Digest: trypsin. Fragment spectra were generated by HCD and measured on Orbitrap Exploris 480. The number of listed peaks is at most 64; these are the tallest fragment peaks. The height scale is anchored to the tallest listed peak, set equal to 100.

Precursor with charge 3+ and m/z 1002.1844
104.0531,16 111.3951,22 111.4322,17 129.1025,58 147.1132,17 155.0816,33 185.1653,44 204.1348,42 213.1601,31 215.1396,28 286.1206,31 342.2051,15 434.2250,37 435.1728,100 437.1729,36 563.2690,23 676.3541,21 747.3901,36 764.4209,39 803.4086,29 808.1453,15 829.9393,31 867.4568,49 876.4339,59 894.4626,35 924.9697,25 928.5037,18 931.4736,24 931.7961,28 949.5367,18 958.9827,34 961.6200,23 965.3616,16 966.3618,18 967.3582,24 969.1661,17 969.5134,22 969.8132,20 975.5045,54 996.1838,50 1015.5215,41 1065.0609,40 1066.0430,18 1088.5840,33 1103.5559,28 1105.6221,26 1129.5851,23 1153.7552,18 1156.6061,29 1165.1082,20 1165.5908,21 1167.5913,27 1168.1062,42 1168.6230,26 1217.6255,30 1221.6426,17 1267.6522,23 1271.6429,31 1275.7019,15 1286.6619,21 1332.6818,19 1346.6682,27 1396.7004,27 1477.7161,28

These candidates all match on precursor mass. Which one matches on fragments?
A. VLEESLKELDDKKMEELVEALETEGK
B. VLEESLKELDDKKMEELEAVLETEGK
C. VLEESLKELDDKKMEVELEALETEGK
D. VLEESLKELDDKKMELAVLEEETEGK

Candidate A. Matched b and y ions by option: 33 for A, 29 for B, 29 for C and 23 for D.

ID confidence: near certain
Matched peaks:
- M immonium, 104.0531
- y1-H2O+, 129.1025
- y1+, 147.1132
- a2+, 185.1653
- y2+, 204.1348
- b2+, 213.1601
- b3+, 342.2051
- y4+, 434.2250
- y5+, 563.2690
- y6+, 676.3541
- y7+, 747.3901
- b13++, 764.4209
- y14++, 803.4086
- b14++, 829.9393
- y15++, 867.4568
- y8+, 876.4339
- b15++, 894.4626
- y16++, 924.9697
- b8+, 928.5037
- b16++, 958.9827
- y25+++, 969.1661
- y9+, 975.5045
- p-H2O+++, 996.1838
- b17++, 1015.5215
- b18++, 1065.0609
- y10+, 1088.5840
- y19++, 1103.5559
- b19++, 1129.5851
- b10+, 1156.6061
- b20++, 1165.1082
- y20++, 1167.5913
- y11+, 1217.6255
- b21++, 1221.6426
- y22++, 1267.6522
- b11+, 1271.6429
- y12+, 1346.6682
- y24++, 1396.7004
- y13+, 1477.7161